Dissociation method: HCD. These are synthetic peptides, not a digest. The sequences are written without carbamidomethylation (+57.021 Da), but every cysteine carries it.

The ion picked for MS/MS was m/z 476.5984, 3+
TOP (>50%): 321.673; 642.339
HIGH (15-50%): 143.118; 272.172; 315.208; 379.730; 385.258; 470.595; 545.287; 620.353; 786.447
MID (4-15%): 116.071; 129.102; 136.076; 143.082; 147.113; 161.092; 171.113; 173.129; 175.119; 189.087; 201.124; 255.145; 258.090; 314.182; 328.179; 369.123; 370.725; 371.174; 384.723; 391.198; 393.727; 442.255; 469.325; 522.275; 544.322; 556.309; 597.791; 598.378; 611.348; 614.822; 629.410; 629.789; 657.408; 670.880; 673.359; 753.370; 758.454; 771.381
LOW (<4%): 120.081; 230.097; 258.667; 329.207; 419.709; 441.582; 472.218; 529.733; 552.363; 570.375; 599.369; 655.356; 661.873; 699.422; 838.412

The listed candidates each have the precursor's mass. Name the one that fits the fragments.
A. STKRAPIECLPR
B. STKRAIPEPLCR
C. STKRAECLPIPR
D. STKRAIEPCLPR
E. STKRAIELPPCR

D, peptide STKRAIEPCLPR. Compare the matched b and y ions: 11 for A, 11 for B, 10 for C, 18 for D and 13 for E.

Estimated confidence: 0.99
Fragment assignments: 161.092 [a2]; 175.119 [y1]; 189.087 [b2]; 230.097 [PC-CO internal]; 255.145 [y2-NH3]; 258.090 [PC internal]; 272.172 [y2]; 321.673 [y5²⁺]; 329.207 [b6²⁺]; 371.174 [PCL internal]; 384.723 [b7-H2O²⁺]; 385.258 [y3]; 393.727 [b7²⁺]; 442.255 [b8²⁺]; 469.325 [KRAI internal]; 470.595 [parent-H2O³⁺]; 522.275 [b9²⁺]; 544.322 [b5]; 545.287 [y4]; 556.309 [y9²⁺]; 611.348 [y10-H2O²⁺]; 620.353 [y10²⁺]; 629.410 [a6]; 642.339 [y5]; 657.408 [b6]; 661.873 [y11-H2O²⁺]; 670.880 [y11²⁺]; 753.370 [y6-H2O]; 758.454 [a7]; 771.381 [y6]; 786.447 [b7]